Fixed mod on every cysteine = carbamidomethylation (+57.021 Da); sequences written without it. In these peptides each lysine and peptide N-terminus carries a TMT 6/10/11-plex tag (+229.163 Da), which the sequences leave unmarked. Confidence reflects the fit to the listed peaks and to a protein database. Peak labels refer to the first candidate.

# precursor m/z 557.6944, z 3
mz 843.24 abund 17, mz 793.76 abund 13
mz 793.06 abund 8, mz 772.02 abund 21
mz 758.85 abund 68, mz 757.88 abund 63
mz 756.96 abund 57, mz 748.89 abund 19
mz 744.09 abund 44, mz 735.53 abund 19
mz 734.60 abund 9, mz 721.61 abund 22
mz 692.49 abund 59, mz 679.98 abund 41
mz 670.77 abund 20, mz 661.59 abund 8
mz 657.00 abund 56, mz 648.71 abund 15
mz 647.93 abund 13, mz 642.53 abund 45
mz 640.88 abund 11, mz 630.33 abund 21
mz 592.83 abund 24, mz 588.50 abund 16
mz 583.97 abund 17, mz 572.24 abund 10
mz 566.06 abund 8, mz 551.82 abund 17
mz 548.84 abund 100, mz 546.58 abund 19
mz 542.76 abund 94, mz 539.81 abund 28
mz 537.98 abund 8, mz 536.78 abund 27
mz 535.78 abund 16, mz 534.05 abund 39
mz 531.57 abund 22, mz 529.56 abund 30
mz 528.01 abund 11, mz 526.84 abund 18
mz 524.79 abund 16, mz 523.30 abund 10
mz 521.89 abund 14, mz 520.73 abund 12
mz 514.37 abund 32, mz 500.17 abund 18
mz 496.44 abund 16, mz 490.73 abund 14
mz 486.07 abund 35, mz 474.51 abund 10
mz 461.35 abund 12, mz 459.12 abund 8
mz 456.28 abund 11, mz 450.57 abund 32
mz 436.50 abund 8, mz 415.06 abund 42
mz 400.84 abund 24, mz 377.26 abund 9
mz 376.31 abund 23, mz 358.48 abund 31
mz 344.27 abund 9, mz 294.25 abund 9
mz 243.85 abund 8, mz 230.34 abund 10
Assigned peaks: 358.48: b2^2 | 415.06: b3^2 | 450.57: b4^2 | 486.07: b5^2 | 542.76: y10^2 or b6^2 | 551.82: p-H2O^3 | 588.50: y5 | 592.83: b7^2 | 657.00: b8^2 | 692.49: b9^2 | 748.89: b10^2
Best hit: KQLAALTQAIR
Posterior probability: 99%
Mods: only the fixed ones; Monoisotopic mass: 1670.0609 Da; Precursor error: +0.3 ppm; Backbone bonds with an ion: 9 of 10; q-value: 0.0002; Protein: Sickle tail protein homolog (KIAA1217, Q5T5P2); Position in protein: 1580-1590; Precursor neutral mass: 1670.061 Da; Stretches of unproven order: K1-Q2

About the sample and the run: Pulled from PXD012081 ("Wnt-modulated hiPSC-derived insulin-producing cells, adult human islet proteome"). This sample is of Homo sapiens origin. Sample conditions: run type: fraction series; material: hiPSC-derived pancreatic endocrine cells and adult pancreatic islets (mixed in TMT pool); extract: basic pH reversed-phase peptide fraction. Enzymatic digestion was performed using trypsin. Tandem mass spectra were obtained on Orbitrap Fusion by means of CID fragmentation. Fragment masses are of low resolution, good to about 0.5 m/z.